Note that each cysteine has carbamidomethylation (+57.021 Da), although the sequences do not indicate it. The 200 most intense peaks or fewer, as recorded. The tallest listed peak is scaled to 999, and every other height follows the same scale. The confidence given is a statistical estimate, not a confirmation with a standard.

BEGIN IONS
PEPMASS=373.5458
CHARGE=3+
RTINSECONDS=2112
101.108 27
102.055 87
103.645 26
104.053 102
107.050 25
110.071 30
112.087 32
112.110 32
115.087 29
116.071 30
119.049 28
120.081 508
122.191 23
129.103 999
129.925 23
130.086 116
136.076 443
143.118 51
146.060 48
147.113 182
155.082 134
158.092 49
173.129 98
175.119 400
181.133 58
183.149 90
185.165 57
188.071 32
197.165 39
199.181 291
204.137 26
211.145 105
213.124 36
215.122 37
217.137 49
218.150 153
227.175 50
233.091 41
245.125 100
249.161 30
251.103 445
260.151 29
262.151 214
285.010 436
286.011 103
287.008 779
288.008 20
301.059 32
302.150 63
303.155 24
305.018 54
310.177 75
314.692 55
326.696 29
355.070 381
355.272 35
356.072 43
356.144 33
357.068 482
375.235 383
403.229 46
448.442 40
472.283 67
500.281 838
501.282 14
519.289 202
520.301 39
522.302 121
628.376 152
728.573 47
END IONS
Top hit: KIEEPFLSR
Certainty: 99%
Theoretical neutral mass: 1117.6132 Da; Error: +2.2 ppm; Matched intensity: 20%; Cleavages seen: 5 of 8; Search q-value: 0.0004; Source protein: phenylalanine--tRNA ligase (pheS, S5ZYM0); Protein positions: 319-327; Order not fixed by the main ion series: K1-E4
Peaks accounted for: 175.119 is y1 | 262.151 is y2 | 375.235 is y3 | 522.302 is y4 | 310.177 is y5++ | 158.092 is y1-NH3 | 245.125 is y2-NH3 | 101.108 is a1 | 356.144 is int(EEP) | 102.055 is imm(E) | 112.087 is imm(R-NH3) | 120.081 is imm(F)

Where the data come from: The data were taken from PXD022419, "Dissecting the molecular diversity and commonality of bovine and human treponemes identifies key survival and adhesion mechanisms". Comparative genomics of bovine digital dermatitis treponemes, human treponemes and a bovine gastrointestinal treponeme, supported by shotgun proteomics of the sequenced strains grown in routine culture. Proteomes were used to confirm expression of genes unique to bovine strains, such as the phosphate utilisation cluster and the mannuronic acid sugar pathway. Sample details: organism: Treponema pedis; material: cell pellet. The proteins had been digested by trypsin. These spectra were measured on Q Exactive.